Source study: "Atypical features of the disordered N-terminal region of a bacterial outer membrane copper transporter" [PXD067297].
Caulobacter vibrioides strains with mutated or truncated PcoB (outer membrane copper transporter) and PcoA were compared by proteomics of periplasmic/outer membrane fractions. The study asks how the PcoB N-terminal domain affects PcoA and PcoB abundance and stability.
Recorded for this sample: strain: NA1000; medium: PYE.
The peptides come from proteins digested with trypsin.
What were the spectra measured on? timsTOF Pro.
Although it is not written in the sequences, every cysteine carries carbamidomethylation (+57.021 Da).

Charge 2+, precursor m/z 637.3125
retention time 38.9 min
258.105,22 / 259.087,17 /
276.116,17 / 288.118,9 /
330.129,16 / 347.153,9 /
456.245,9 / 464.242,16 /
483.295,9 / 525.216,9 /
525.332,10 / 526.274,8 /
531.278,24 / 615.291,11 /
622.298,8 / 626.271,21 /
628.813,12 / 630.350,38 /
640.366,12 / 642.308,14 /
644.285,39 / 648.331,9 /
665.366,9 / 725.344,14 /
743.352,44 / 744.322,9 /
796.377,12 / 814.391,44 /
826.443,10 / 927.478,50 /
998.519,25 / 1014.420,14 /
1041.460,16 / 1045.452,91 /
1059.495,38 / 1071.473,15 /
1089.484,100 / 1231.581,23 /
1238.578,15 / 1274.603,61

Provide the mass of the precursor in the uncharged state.
In daltons, 1272.610, from (m/z − 1.00728) × 2.

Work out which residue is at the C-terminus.
Residue: glutamate (E).

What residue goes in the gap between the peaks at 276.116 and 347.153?
The distance between the peaks is 71.037, which fits the residue mass of alanine (A), 71.037.

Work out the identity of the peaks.
258.105  y2-H2O
276.116  y2
288.118  b3
330.129  y3-NH3
347.153  y3
531.278  y5
626.271  b7-H2O
628.813  precursor-NH3++
630.350  y6
644.285  b7
725.344  b8-H2O
743.352  b8
796.377  b9-H2O
814.391  b9
927.478  b10
998.519  b11

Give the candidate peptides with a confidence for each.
{"ATDADGLVALAQE": "confident"}

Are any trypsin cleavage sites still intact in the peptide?
None present.